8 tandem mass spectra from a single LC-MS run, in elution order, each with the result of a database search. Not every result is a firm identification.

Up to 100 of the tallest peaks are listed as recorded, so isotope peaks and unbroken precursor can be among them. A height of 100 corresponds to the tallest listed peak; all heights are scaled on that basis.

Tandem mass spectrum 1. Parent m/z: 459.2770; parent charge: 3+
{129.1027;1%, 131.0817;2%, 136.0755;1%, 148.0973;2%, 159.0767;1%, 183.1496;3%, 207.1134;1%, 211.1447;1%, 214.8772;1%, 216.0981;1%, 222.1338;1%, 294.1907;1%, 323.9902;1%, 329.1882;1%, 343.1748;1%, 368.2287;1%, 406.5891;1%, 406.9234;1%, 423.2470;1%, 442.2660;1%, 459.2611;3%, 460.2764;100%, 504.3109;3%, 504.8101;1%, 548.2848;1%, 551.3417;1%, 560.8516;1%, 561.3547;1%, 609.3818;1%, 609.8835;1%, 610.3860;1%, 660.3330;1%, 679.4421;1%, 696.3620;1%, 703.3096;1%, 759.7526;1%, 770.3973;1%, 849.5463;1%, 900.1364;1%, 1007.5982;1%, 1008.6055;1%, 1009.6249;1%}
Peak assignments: 423.25 [y3+], 551.34 [y4+], 679.44 [y5+], 849.55 [y7+], 504.31 [y9++], 560.85 [y10++], 609.38 [y11++], 406.59 [y11+++], 159.08 [b2+], 131.08 [a2+], 183.15 [internal PI-CO], 211.14 [internal PI], 216.10 [internal SAG], 406.92 [y11+++ isotope], 504.81 [y9++ isotope], 561.35 [y10++ isotope], 609.88 [y11++ isotope], 610.39 [y11++ 2nd isotope]
Possible sequences:
1) SAPISAGIKKPHR[Methyl] - 0.80
2) something else - 0.20
Neutral mass: 1374.809 Da

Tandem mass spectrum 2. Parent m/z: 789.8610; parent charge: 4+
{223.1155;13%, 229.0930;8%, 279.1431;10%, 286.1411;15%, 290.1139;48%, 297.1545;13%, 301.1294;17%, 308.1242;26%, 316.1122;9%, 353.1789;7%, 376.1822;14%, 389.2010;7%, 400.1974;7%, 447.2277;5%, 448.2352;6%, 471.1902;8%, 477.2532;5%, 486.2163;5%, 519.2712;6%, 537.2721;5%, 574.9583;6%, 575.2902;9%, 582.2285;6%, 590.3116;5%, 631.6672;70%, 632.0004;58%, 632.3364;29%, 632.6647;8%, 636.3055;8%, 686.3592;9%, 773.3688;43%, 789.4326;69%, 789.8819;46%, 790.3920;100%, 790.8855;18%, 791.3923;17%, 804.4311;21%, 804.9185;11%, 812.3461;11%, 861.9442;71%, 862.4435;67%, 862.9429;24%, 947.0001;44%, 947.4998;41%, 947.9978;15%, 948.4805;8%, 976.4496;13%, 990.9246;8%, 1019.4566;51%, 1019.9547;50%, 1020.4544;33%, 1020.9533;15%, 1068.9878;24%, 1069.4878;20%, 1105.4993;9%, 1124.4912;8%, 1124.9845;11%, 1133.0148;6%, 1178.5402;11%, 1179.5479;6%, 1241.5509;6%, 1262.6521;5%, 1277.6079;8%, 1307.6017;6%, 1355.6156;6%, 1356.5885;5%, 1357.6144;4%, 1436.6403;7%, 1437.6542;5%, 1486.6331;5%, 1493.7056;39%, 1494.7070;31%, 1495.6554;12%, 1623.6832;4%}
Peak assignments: 376.18 [y3+], 976.45 [y8+], 1241.55 [y10+], 1355.62 [y11+], 1486.63 [y12+], 1623.68 [y13+], 812.35 [y13++], 990.92 [y17++], 1068.99 [y19++], 1133.01 [y20++], 308.12 [b3+], 1019.46 [b9+], 1124.49 [y20-NH3++], 290.11 [b3-H2O+], 471.19 [internal NNNQ], 1020.45 [b9+ isotope], 1069.49 [y19++ isotope], 1124.98 [y20-NH3++ isotope]
Possible sequences:
1) GSYLNNNQQVGGSNVHMNHQQNNMLNDK via the M+1 peak - 0.85
2) something else - 0.15
Elemental formula: C127H199N45O46S2
Theoretical neutral mass: 3154.4057 Da
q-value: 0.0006
Protein's organism: Plasmodium falciparum
Neutral mass: 3155.415 Da (M+1 peak)

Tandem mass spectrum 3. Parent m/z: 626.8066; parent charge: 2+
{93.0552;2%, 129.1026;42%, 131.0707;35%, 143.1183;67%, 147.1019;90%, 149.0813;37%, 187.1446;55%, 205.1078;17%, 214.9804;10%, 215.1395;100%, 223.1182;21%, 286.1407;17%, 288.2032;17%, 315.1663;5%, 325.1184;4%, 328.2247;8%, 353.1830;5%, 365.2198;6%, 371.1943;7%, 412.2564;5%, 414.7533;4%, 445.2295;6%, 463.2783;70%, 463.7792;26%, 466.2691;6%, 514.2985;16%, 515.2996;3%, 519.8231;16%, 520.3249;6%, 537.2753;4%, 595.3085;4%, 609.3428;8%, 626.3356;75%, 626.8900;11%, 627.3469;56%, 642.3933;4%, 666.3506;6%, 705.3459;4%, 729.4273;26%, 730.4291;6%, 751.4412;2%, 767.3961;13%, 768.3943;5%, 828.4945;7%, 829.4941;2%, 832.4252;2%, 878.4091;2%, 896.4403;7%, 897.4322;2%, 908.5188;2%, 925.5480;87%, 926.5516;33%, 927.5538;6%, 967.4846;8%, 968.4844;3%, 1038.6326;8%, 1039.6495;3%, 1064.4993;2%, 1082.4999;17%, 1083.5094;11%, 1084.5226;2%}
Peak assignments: 365.22 [y3+], 466.27 [y4+], 595.31 [y5+], 666.35 [y6+], 767.40 [y7+], 896.44 [y8+], 967.48 [y9+], 1082.50 [y10+], 286.14 [b3+], 129.10 [y1-H2O+], 1064.50 [y10-H2O+], 143.12 [a2+], 768.39 [y7+ isotope], 968.48 [y9+ isotope], 1083.51 [y10+ isotope]
Possible sequences:
1) AVDAETAETAFK - 0.75
2) something else - 0.25
Neutral mass: 1251.599 Da

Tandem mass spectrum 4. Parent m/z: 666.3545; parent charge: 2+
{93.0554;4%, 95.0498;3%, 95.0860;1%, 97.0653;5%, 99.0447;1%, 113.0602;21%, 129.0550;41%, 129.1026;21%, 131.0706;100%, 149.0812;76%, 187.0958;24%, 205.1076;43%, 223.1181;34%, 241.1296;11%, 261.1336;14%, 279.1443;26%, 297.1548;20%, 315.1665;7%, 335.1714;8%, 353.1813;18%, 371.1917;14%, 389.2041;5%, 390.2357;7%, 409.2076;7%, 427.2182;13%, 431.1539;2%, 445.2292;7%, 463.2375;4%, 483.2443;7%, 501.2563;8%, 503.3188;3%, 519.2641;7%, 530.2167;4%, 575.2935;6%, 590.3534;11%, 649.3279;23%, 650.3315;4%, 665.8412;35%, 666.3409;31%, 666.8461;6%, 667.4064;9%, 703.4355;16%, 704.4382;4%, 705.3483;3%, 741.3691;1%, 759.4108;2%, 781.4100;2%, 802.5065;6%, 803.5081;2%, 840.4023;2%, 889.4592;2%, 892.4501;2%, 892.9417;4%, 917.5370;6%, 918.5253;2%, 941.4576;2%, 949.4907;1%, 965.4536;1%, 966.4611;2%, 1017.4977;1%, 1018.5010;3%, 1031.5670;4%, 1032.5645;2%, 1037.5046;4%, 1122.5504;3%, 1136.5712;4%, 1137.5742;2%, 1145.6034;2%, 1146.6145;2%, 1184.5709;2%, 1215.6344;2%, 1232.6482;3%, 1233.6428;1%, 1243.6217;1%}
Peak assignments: 390.24 [y4+], 503.32 [y5+], 590.35 [y6+], 703.44 [y7+], 802.51 [y8+], 917.54 [y9+], 1031.57 [y10+], 1145.60 [y11+], 1232.65 [y12+], 530.22 [b5+], 129.10 [y1-H2O+], 1215.63 [y12-NH3+], 704.44 [y7+ isotope], 803.51 [y8+ isotope], 1032.56 [y10+ isotope], 1146.61 [y11+ isotope], 1233.64 [y12+ isotope]
Possible sequences:
1) VSNNDVISLGVSK - 0.90
Elemental formula: C56H98N16O21
Theoretical neutral mass: 1330.7092 Da
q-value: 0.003
Protein's organism: Plasmodium falciparum
Neutral mass: 1330.694 Da

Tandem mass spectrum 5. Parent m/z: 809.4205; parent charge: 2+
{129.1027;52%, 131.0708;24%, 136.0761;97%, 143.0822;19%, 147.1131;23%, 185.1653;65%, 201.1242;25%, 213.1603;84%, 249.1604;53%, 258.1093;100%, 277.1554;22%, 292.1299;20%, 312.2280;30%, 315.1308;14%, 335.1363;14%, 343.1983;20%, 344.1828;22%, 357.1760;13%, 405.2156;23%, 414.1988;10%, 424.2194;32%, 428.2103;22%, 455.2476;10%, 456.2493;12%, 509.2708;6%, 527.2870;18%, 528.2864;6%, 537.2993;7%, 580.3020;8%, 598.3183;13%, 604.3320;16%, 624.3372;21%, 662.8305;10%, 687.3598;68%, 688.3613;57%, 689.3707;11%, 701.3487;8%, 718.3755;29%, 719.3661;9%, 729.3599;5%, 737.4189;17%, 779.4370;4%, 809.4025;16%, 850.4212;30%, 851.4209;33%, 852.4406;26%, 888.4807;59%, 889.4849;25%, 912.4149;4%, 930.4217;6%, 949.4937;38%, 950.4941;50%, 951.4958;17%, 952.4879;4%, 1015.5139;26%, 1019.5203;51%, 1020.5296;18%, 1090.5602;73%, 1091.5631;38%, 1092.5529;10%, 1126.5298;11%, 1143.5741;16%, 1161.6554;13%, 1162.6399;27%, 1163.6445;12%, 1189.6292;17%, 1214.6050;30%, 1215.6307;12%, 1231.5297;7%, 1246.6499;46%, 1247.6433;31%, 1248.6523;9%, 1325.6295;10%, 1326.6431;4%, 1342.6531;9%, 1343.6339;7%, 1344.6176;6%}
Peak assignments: 147.11 [y1+], 604.33 [y6+], 718.38 [y7+], 888.48 [y9+], 1019.52 [y10+], 1090.56 [y11+], 1189.63 [y12+], 1246.65 [y13+], 143.08 [b2+], 258.11 [b3+], 527.29 [b6+], 598.32 [b7+], 729.36 [b8+], 129.10 [y1-H2O+], 201.12 [y2-NH3+], 701.35 [y7-NH3+], 509.27 [b6-H2O+], 357.18 [internal ADIG], 528.29 [b6+ isotope], 889.48 [y9+ isotope], 1020.53 [y10+ isotope], 1091.56 [y11+ isotope], 1247.64 [y13+ isotope], 1248.65 [y13+ 2nd isotope]
Possible sequences:
1) AADIGVAMGINGTEVAK via the M+1 peak - 0.99
Elemental formula: C68H117N19O24S
Theoretical neutral mass: 1615.8240 Da
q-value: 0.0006
Protein's organism: Plasmodium falciparum
Neutral mass: 1616.826 Da (M+1 peak)

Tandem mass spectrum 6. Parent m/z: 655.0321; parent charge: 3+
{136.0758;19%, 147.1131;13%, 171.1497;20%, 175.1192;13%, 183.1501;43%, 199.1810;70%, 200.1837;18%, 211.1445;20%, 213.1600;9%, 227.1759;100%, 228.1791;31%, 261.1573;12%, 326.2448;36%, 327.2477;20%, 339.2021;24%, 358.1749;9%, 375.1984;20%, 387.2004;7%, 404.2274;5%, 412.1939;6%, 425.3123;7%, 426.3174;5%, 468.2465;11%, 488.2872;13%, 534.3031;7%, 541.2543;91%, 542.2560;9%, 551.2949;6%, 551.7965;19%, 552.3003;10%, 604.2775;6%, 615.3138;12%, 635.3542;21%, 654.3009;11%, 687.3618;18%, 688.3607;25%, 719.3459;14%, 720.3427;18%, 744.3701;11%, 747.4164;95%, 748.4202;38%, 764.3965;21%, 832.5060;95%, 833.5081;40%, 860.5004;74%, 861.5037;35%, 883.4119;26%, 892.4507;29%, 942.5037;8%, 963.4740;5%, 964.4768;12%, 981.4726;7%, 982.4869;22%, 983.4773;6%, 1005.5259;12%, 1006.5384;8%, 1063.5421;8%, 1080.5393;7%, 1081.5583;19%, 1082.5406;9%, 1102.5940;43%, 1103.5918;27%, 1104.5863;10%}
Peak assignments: 147.11 [y1+], 261.16 [y2+], 375.20 [y3+], 488.29 [y4+], 635.35 [y5+], 764.40 [y6+], 892.45 [y7+], 1005.53 [y8+], 1102.59 [y9+], 551.80 [y9++], 534.30 [b4+], 747.42 [b7+], 860.50 [b8+], 358.17 [y3-NH3+], 832.51 [a8+], 339.20 [internal PLQ], 468.25 [internal PLQE], 615.31 [internal PLQEF], 136.08 [imm(Y)], 552.30 [y9++ isotope], 748.42 [b7+ isotope], 833.51 [a8+ isotope], 861.50 [b8+ isotope], 1103.59 [y9+ isotope], 1104.59 [y9+ 2nd isotope]
Possible sequences:
1) RYITVGGIPLQEFINNK via the M+1 peak - 0.99
Elemental formula: C90H144N24O25
Theoretical neutral mass: 1961.0734 Da
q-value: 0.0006
Protein's organism: Plasmodium falciparum
Neutral mass: 1962.074 Da (M+1 peak)

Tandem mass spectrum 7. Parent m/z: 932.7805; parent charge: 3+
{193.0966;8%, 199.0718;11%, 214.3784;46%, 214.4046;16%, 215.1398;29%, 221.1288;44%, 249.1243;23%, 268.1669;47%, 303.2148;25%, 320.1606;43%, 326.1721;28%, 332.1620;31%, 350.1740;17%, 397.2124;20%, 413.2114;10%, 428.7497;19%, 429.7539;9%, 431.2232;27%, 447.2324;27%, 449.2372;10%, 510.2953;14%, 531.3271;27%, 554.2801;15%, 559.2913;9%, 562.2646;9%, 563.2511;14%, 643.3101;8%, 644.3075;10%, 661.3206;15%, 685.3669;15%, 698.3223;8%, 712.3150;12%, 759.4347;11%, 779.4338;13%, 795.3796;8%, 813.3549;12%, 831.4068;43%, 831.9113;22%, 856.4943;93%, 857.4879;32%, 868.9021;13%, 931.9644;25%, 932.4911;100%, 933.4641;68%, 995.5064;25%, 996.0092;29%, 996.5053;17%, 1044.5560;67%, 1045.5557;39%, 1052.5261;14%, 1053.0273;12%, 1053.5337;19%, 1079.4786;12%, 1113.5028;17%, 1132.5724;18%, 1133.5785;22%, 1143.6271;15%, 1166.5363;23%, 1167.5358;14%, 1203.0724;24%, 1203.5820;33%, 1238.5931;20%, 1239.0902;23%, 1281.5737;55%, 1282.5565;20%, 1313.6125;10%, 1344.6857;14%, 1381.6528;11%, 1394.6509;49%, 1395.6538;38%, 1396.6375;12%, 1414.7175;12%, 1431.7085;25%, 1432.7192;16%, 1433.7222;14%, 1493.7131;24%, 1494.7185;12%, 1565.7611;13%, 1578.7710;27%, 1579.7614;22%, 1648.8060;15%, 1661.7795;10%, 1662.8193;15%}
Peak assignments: 303.21 [y2+], 531.33 [y4+], 759.43 [y6+], 856.49 [y7+], 428.75 [y7++], 1044.56 [y9+], 1143.63 [y10+], 1344.69 [y12+], 1431.71 [y13+], 1578.77 [y14+], 995.51 [y18++], 1052.53 [y19++], 1203.07 [y22++], 1238.59 [y23++], 320.16 [b3+], 563.25 [b6+], 1414.72 [y13-NH3+], 326.17 [internal PLD], 554.28 [internal PLDLD], 559.29 [internal PTNVF], 996.01 [y18++ isotope], 996.51 [y18++ 2nd isotope], 1045.56 [y9+ isotope], 1053.03 [y19++ isotope], 1053.53 [y19++ 2nd isotope], 1203.58 [y22++ isotope], 1239.09 [y23++ isotope], 1432.72 [y13+ isotope], 1433.72 [y13+ 2nd isotope], 1579.76 [y14+ isotope]
Possible sequences:
1) VGYAGDENPTNVFSSNVGMPLDLDRK via the M+1 peak - 0.99
Elemental formula: C120H187N33O42S
Theoretical neutral mass: 2794.3232 Da
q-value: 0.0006
Protein's organism: Plasmodium falciparum
Neutral mass: 2795.320 Da (M+1 peak)

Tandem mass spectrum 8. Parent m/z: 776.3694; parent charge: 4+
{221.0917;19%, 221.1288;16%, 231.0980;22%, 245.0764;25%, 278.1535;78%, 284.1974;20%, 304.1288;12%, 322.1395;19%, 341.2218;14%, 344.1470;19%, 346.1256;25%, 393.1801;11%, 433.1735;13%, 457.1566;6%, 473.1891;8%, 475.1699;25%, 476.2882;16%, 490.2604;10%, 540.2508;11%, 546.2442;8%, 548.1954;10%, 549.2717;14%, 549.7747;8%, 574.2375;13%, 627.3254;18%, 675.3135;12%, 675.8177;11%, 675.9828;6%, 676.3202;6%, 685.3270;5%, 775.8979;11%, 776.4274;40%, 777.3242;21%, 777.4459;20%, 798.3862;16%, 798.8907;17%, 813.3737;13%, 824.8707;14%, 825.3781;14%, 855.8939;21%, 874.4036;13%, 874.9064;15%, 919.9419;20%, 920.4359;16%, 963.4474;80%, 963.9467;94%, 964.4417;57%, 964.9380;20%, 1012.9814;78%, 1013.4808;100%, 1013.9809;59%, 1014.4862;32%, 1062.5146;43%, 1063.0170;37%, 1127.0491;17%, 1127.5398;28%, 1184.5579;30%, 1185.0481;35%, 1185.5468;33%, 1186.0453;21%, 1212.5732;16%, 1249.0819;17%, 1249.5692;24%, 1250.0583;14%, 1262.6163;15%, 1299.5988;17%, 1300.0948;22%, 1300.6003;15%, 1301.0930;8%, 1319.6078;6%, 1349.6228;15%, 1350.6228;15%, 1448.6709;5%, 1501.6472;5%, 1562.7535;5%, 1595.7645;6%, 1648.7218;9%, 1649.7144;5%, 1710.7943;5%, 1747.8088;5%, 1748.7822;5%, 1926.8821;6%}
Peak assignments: 278.15 [y2+], 393.18 [y3+], 540.25 [y4+], 549.27 [y9++], 1212.57 [y10+], 1349.62 [y11+], 675.31 [y11++], 1595.76 [y13+], 798.39 [y13++], 1710.79 [y14+], 855.89 [y14++], 919.94 [y15++], 963.45 [y16++], 1012.98 [y17++], 1062.51 [y18++], 1127.05 [y19++], 1184.56 [y20++], 1249.08 [y21++], 1299.60 [y22++], 284.20 [b3+], 341.22 [b4+], 221.09 [internal GY], 231.10 [internal TE], 245.08 [internal ED], 304.13 [internal GYT-H2O], 322.14 [internal GYT], 344.15 [internal DEV], 346.13 [internal TED], 473.19 [internal EDEV], 475.17 [internal TEDE], 549.77 [y9++ isotope], 675.82 [y11++ isotope], 676.32 [y11++ 2nd isotope], 798.89 [y13++ isotope], 920.44 [y15++ isotope], 963.95 [y16++ isotope], 964.44 [y16++ 2nd isotope], 964.94 [y16++ 3rd isotope], 1013.48 [y17++ isotope], 1013.98 [y17++ 2nd isotope], 1014.49 [y17++ 3rd isotope], 1063.02 [y18++ isotope], 1300.09 [y22++ isotope], 1300.60 [y22++ 2nd isotope], 1301.09 [y22++ 3rd isotope], 1350.62 [y11+ isotope]
Possible sequences:
1) GILGYTEDEVVSQDFVHDNRSSIFDMK via the M+1 peak - 0.99
Elemental formula: C135H205N35O47S
Theoretical neutral mass: 3100.4448 Da
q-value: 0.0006
Protein's organism: Plasmodium falciparum
Neutral mass: 3101.448 Da (M+1 peak)

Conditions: In terms of species, the sample is from Plasmodium falciparum 3D7. Formaldehyde cross-linked ring-stage parasites, nuclear chromatin sonicated, anti-HA immunoprecipitation of dCas9-3HA, on-bead trypsin/LysC digestion, C18 StageTip desalting; nanoLC-MS/MS data-dependent label-free on Q Exactive HF-X. Sample conditions: strain: 3D7. Peptides were produced with trypsin as the protease. MS instrument: Q Exactive HF-X | fragmentation: HCD.